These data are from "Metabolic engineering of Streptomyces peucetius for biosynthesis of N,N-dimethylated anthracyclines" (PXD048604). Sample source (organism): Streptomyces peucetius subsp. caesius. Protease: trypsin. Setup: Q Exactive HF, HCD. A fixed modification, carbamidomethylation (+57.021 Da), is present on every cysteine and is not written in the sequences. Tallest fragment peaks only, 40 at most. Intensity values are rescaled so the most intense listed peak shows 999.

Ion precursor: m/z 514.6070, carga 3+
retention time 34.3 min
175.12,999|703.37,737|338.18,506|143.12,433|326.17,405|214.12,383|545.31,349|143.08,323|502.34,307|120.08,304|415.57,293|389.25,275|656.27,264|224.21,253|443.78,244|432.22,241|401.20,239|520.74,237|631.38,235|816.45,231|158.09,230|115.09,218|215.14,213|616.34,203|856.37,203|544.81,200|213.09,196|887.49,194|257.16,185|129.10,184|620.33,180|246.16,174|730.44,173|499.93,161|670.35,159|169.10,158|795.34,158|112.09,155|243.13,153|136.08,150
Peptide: [Gln->pyro-Glu]-QADRSDRVEITLR
Posterior probability: 0.99
Runners-up: none found
Mods: cyclisation to pyroglutamate on the N-terminus
Elemental formula: C63H108N22O23
Theoretical neutral mass: 1540.7958 Da
Mass error: +2.2 ppm
Protein match: Ribosome hibernation promoting factor (raiA, A0ABY6I600)
Protein's organism: Streptomyces peucetius
Neutral mass: 1540.799 Da
Ions assigned:
175.12,999 y1|703.37,737 n/a|338.18,506 n/a|143.12,433 n/a|326.17,405 n/a|214.12,383 n/a|545.31,349 n/a|143.08,323 n/a|502.34,307 y4|120.08,304 n/a|415.57,293 y10(3+)|389.25,275 y3|656.27,264 b6|224.21,253 n/a|443.78,244 y7(2+)|432.22,241 n/a|401.20,239 n/a|520.74,237 b9(2+)|631.38,235 y5|816.45,231 n/a|158.09,230 y1-17|115.09,218 n/a|215.14,213 n/a|616.34,203 n/a|856.37,203 n/a|544.81,200 y9(2+)|213.09,196 n/a|887.49,194 n/a|257.16,185 n/a|129.10,184 n/a|620.33,180 n/a|246.16,174 n/a|730.44,173 y6|499.93,161 n/a|670.35,159 n/a|169.10,158 n/a|795.34,158 b7-17|112.09,155 imm(R-17)|243.13,153 n/a|136.08,150 n/a